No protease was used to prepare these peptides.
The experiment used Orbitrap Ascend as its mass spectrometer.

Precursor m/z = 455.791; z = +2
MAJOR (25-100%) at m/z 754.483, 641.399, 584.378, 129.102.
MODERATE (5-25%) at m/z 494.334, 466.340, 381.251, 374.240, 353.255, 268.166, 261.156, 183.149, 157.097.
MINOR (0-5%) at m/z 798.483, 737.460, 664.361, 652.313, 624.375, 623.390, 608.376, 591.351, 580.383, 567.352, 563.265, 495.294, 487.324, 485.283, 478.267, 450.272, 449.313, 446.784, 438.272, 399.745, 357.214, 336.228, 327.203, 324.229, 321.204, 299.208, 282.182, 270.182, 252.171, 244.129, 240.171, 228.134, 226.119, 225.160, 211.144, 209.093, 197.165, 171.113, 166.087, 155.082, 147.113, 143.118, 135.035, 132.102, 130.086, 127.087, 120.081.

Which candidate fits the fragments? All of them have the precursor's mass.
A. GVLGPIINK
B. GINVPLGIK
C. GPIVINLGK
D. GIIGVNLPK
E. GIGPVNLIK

Answer: A
b and y ions matched: 11 for A, 2 for B, 3 for C, 2 for D and 4 for E.

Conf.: 99%
Peak labels: 127.087 is int GP-CO, 129.102 is a2, 130.086 is y1-NH3, 143.118 is int LG-CO, 147.113 is y1, 155.082 is int GP, 157.097 is b2, 171.113 is int LG, 183.149 is int PI-CO, 211.144 is int PI, 228.134 is int IN, 244.129 is y2-NH3, 252.171 is b3-H2O, 261.156 is y2, 268.166 is int LGP, 270.182 is b3, 299.208 is a4, 321.204 is y6++, 324.229 is int PII, 327.203 is b4, 357.214 is y3-NH3, 374.240 is y3, 381.251 is int LGPI, 438.272 is int PIIN, 446.784 is precursor-H2O++, 487.324 is y4, 567.352 is y5-NH3, 584.378 is y5, 624.375 is y6-NH3, 641.399 is y6, 737.460 is y7-NH3, 754.483 is y7